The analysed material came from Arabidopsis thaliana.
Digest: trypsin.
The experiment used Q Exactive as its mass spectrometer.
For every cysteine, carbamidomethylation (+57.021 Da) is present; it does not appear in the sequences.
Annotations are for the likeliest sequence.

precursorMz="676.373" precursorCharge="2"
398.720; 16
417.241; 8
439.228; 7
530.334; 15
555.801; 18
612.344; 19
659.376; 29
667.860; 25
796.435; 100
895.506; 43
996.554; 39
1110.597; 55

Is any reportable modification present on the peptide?
No modifications to list.

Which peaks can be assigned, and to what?
m/z 530.33: y4
m/z 659.38: y5
m/z 796.44: y6
m/z 398.72: y6 2+
m/z 895.51: y7
m/z 996.55: y8
m/z 1110.60: y9
m/z 555.80: y9 2+
m/z 612.34: y10 2+
m/z 439.23: b5-H2O
m/z 667.86: p-NH3 2+

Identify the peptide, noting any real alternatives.
#1 GALNTVHEILER, probability 99%

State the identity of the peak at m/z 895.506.
That's y7 at m/z 895.506, in other words the last 7 residues (VHEILER), charge 1+.

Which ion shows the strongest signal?
It is y6 at m/z 796.435: the last 6 residues (HEILER), charge 1+.

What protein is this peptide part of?
ATP phosphoribosyltransferase 1, chloroplastic (HISN1A, Q9S762), residues 290 to 301 (not unique: other genes encoding it, 3).

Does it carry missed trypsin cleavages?
None were missed.